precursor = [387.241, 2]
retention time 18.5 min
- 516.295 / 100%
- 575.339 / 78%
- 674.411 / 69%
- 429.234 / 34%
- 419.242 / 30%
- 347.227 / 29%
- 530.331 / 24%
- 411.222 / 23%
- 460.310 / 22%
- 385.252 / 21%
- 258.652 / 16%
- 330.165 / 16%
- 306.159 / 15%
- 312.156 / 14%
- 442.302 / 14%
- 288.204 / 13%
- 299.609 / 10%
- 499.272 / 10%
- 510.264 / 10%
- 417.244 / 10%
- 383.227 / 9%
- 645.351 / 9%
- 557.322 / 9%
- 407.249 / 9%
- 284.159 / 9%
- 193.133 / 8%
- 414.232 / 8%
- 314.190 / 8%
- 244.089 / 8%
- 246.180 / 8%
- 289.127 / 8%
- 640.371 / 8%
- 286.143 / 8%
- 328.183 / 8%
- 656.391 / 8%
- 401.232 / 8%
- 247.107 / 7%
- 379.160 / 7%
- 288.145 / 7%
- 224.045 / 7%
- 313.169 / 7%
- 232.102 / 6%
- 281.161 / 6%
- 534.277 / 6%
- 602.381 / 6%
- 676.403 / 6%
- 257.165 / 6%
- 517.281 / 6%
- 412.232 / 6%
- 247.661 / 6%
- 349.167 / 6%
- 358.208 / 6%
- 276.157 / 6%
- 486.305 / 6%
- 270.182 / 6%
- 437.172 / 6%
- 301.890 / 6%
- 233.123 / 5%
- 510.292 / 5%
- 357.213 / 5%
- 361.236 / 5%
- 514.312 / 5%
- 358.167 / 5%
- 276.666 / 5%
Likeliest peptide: VVDLTVK
Reliability: 99%
Modified residues: none
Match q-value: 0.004
From protein: Glyceraldehyde-3-phosphate dehydrogenase (GAPDH, A0A3Q7K878)
Order taken from the database: V6-K7
Peak annotations: 246.18 = y2 | 312.16 = internal DLT-18 | 330.17 = internal DLT | 347.23 = y3 | 429.23 = internal VDLT | 442.30 = y4-18 | 460.31 = y4 | 510.29 = b5-18 | 557.32 = y5-18 | 575.34 = y5 | 656.39 = y6-18 | 674.41 = y6

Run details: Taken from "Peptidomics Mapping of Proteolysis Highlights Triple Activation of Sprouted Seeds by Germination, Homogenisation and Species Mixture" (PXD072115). Source instrument: timsTOF Pro.